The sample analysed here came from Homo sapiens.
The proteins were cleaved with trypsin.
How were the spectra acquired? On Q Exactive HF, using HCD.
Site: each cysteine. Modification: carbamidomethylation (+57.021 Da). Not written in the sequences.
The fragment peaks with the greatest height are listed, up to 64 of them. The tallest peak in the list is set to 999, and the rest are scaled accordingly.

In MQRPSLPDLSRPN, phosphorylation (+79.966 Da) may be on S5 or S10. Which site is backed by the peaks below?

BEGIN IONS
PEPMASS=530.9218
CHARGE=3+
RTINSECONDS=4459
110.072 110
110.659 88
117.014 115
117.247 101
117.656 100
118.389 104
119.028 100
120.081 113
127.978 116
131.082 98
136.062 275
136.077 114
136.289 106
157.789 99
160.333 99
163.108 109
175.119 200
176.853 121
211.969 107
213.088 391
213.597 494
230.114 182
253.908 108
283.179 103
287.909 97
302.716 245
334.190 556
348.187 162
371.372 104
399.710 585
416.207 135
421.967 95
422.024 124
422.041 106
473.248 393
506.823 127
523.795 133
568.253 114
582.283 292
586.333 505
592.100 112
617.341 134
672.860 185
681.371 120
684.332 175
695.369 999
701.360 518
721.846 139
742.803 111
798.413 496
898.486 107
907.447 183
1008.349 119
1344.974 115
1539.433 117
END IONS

The modification is located at S5, i.e. MQRPS(+79.97)LPDLSRPN. There is a fit between y7++ at 399.710, y5+ at 586.333 and y6+ at 701.360 and S5, and none between y7++ at 399.710, y5+ at 586.333 and y6+ at 701.360 and S10.

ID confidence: 0.99
Peak assignments: y2-NH3+ at 213.088, y2+ at 230.114, b6-H3PO4++ at 348.187, y7++ at 399.710, b3+ at 416.207, y4+ at 473.248, b5-H3PO4+ at 582.283, y5+ at 586.333, y11-H3PO4++ at 617.341, y12-H3PO4++ at 681.371, y6-NH3+ at 684.332, b6-H3PO4+ at 695.369, y6+ at 701.360, y12-NH3++ at 721.846, y7+ at 798.413, b8-H3PO4+ at 907.447